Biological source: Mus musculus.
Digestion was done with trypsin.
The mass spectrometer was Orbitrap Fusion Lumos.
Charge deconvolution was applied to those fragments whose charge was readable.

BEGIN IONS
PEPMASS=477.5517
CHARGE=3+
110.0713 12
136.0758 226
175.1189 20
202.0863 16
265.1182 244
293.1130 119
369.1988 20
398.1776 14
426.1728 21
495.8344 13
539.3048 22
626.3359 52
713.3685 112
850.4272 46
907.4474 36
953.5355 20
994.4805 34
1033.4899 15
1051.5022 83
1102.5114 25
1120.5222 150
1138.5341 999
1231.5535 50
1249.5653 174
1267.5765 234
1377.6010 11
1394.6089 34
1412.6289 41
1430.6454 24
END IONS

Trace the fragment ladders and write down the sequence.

A precursor at m/z 477.5517 with charge 3+ means a neutral mass of 1429.633 Da.

Series: y; read from: C-terminus; start: water plus a proton (19.018):
y1 175.1189: +156.1011 = R
y3 369.1988: +194.0799 = a gap that fits G + H (order open)
y5 539.3048: +170.1060 = a gap that fits A + V, or G + L/I (order open)
y6 626.3359: +87.0311 = S
y7 713.3685: +87.0326 = S
y8 850.4272: +137.0587 = H
y9 907.4474: +57.0202 = G
y10 994.4805: +87.0331 = S
y11 1051.5022: +57.0217 = G
y12 1138.5341: +87.0319 = S
y13 1267.5765: +129.0424 = E
Mass difference, last y ion to MH+: 163.06 = Y

Reading, N- to C-terminus: YESGSGHSS{170.1060}{194.0799}R (unresolved stretches are given as masses).

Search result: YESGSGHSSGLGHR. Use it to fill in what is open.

- GL: calculated 170.106, observed 170.1060
- GH: calculated 194.080, observed 194.0799
Whole peptide: calculated 1429.633 Da, measured 1429.633.

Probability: 0.99
Marked peaks: 175.1189 is y1+ | 369.1988 is y3+ | 539.3048 is y5+ | 626.3359 is y6+ | 713.3685 is y7+ | 850.4272 is y8+ | 907.4474 is y9+ | 994.4805 is y10+ | 1051.5022 is y11+ | 1138.5341 is y12+ | 1267.5765 is y13+ | 293.1130 is b2+ | 1033.4899 is y11-H2O+ | 1120.5222 is y12-H2O+ | 1249.5653 is y13-H2O+ | 265.1182 is a2+ | 1430.6454 is precursor+ | 110.0713 is imm. H | 136.0758 is imm. Y